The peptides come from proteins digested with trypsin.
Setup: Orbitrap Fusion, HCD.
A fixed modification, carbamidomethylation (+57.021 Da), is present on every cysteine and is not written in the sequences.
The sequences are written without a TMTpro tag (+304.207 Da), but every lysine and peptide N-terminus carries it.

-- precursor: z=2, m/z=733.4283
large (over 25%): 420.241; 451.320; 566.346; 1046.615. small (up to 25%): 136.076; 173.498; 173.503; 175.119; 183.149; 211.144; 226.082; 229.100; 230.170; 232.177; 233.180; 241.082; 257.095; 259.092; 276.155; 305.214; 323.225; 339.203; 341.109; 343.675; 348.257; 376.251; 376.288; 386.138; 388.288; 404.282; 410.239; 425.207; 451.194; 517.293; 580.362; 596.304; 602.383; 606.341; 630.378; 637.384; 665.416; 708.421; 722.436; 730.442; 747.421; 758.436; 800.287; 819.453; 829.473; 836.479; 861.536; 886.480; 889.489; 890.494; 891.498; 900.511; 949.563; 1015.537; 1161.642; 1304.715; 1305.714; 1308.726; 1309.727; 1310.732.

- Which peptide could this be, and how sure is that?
  DPLQAADK - 99%

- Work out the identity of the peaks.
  {"451.32": "y_1 +K", "566.35": "y_2 +D", "637.38": "y_3 +A", "708.42": "y_4 +A", "836.48": "y_5 +Q", "949.56": "y_6 +L", "1046.62": "y_7 +P", "420.24": "b_1 +D", "517.29": "b_2 +P", "630.38": "b_3 +L", "758.44": "b_4 +Q", "829.47": "b_5 +A", "900.51": "b_6 +A", "1015.54": "b_7 +D", "819.45": "y_5-NH3", "602.38": "a_3", "730.44": "a_4", "183.15": "int PL-CO", "211.14": "int PL", "339.20": "int PLQ", "410.24": "int PLQA", "596.30": "int PLQAAD", "305.21": "cleaved tag"}

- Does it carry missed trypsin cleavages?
  None were missed.

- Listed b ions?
  b1, b2, b3, b4, b5, b6 and b7.

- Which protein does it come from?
  Adhesion G protein-coupled receptor L2 (Adgrl2, O88923), residues 166 to 173 (shared; other genes: 1).